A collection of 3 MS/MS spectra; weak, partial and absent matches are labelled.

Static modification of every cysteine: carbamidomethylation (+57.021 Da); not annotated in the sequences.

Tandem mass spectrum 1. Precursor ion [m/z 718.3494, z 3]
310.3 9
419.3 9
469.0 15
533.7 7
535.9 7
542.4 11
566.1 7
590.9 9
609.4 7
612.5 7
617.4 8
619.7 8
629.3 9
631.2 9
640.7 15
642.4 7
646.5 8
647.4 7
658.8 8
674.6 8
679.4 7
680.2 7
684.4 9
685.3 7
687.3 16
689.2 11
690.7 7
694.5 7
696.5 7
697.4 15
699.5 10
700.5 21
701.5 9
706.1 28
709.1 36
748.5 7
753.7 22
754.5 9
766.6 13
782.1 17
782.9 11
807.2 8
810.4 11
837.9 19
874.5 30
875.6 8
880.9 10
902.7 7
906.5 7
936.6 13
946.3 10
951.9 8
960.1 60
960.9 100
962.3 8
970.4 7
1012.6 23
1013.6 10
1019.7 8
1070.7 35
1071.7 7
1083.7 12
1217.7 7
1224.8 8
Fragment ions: 419.3: b8^2 | 469.0: b9^2 | 535.9: y9^2 | 542.4: b10^2 | 590.9: b11^2 | 609.4: y10^2 | 640.7: b12^2 | 680.2: b13-H2O^2 | 689.2: b13^2 | 694.5: y12^2 | 748.5: b7-H2O | 766.6: b7 | 782.1: b14^2 | 874.5: y7 | 875.6: y7+i | 936.6: b9 | 1070.7: y9 | 1071.7: y9+i | 1083.7: b10 | 1217.7: y10
Proposed peptide: HN(deam)ADLTIAVM(ox)PVPWEEASR - 75% / another sequence or form - 25%
Precursor neutral mass: 2152.026 Da

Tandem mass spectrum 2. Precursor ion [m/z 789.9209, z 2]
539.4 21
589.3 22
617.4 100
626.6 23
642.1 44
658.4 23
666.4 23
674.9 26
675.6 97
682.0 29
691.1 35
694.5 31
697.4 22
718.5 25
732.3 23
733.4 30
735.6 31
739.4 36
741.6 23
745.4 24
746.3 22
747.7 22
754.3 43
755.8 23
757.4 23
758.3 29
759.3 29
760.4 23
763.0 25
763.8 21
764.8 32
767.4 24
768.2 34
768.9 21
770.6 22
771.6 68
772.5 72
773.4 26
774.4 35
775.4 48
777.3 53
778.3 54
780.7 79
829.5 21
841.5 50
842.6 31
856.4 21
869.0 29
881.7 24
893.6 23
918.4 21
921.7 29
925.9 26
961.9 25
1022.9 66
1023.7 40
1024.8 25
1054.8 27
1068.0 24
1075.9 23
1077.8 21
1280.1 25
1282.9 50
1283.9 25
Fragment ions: 539.4: b6-H2O | 658.4: b7 | 691.1: y13^2 | 694.5: y6 | 739.4: y14^2 | 772.5: b8 | 773.4: b8+i | 780.7: parent-H2O^2 | 921.7: y8 | 1022.9: y9 | 1023.7: y9+i
Proposed peptide: TPTGSLTNLYAVVDK - 99%
Calculated monoisotopic mass: 1577.8301 Da
Precursor error: -1.8 ppm
Precursor neutral mass: 1577.827 Da
Termini: one end was not made by the enzyme
Order not shown by the fragments: T3-L6, Y10-K15

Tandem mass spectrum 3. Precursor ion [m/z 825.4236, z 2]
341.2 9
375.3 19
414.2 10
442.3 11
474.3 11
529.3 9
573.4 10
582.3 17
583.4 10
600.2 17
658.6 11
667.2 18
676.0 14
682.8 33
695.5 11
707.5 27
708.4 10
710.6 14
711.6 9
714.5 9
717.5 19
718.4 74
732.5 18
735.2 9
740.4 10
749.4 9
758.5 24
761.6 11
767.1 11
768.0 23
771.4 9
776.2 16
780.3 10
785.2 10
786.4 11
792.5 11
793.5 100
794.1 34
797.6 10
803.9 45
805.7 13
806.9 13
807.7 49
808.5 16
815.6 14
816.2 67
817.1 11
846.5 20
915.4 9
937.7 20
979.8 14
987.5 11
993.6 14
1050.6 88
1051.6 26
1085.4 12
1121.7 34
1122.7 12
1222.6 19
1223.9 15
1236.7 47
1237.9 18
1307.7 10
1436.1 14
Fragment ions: 375.3: y3 | 414.2: b4 | 474.3: y4 | 529.3: b5 | 573.4: y5 | 582.3: b6-H2O | 682.8: y13^2 | 717.5: y7 | 718.4: y14^2 | 786.4: b8-H2O | 816.2: parent-H2O^2 | 846.5: y8 | 915.4: b9-H2O | 993.6: y9 | 1050.6: y10 | 1051.6: y10+i | 1121.7: y11 | 1122.7: y11+i | 1236.7: y12 | 1237.9: y12+i
Proposed peptide: TIAQN(deam)AGFEGSVVVEK - 98%
Calculated monoisotopic mass: 1648.8308 Da
Precursor error: +1.1 ppm
Precursor neutral mass: 1648.833 Da
Order not shown by the fragments: T1-I2, G10-S11, V14-K16

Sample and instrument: Peptides were generated by digestion with trypsin. Fragment masses are of low resolution, good to about 0.5 m/z.